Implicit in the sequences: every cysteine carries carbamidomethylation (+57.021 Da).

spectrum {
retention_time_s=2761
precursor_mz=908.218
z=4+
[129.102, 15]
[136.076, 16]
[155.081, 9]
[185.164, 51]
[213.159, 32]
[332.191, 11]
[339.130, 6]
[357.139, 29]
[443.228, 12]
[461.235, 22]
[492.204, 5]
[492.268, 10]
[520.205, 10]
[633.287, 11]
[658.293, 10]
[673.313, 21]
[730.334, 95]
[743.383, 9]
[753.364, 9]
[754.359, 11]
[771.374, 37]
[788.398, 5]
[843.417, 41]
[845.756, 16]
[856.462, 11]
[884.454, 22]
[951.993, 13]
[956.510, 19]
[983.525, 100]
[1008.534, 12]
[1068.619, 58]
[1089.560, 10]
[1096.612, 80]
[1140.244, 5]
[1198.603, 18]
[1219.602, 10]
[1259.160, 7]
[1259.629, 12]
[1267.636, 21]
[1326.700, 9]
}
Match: VILQGRDSNIPGSDYINANYIKNQLLGPDENAK (probable)
Modified residues: none
Cleavages seen: 12 of 32
From protein: Tyrosine-protein phosphatase non-receptor type 6 (PTPN6, P29350)
Position in protein: 287-319
Protein's organism: Homo sapiens
Precursor neutral mass: 3628.843 Da
Peak labels:
* 332.19 = y3
* 461.24 = y4
* 673.31 = y6
* 730.33 = y7
* 843.42 = y8
* 956.51 = y9
* 1198.60 = y11
* 1326.70 = y12
* 1089.56 = y19++
* 1267.64 = y23++
* 213.16 = b2
* 983.53 = b9
* 492.27 = b9++
* 1096.61 = b10
* 129.10 = y1-H2O
* 443.23 = y4-H2O
* 185.16 = a2
* 1068.62 = a10
* 155.08 = int. PG
* 357.14 = int. PGSD
* 520.21 = int. PGSDY
* 633.29 = int. PGSDYI
* 136.08 = immonium Y

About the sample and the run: organism=Homo sapiens. The digesting enzyme was trypsin. Method used for fragmentation: HCD.